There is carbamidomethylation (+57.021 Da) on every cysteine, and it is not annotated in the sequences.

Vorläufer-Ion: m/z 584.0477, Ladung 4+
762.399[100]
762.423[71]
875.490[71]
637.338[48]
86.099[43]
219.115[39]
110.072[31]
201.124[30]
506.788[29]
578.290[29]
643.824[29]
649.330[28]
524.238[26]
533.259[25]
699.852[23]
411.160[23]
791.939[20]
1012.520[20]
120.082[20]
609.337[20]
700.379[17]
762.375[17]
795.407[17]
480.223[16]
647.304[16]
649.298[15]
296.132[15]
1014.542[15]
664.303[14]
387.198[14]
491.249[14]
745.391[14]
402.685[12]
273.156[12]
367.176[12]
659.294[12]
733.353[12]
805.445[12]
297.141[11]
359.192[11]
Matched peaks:
491.25,y(4)
578.29,y(5) +S
649.33,y(6) +A
762.40,y(7) +L
875.49,y(8) +L
506.79,y(9)++ +H
791.94,y(15)++
219.12,b(2) +FA
664.30,b(6)
745.39,y(7)-NH3
387.20,b(4)-H2O
359.19,int. LASS
411.16,int. DSAH
86.10,imm L/I
110.07,imm H
120.08,imm F
Candidates, best first: {"FAVSQMSALLDSAHLLASSTQR": "90%"}
Modified residues: none
Molecular formula: C100H165N29O33S
Backbone bonds with an ion: 9 of 21
Protein match: AP-3 complex subunit delta-1 (AP3D1, O14617)
Precursor neutral mass: 2332.162 Da
Order taken from the database: F1-A2, V3-M6, A8-A13, S19-R22

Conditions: The sample under study is from Homo sapiens. One-shot shotgun proteome profiling of a human induced pluripotent stem cell line without prefractionation, using a long monolithic silica C18 capillary column and a long gradient. Measurements were made in triplicate to build a customised protein database. Sample details: strain: 201B7 induced pluripotent stem cell line (passage 32); material: cell lysate tryptic digest. The digesting enzyme was trypsin. The experiment used TripleTOF 5600 as its mass spectrometer.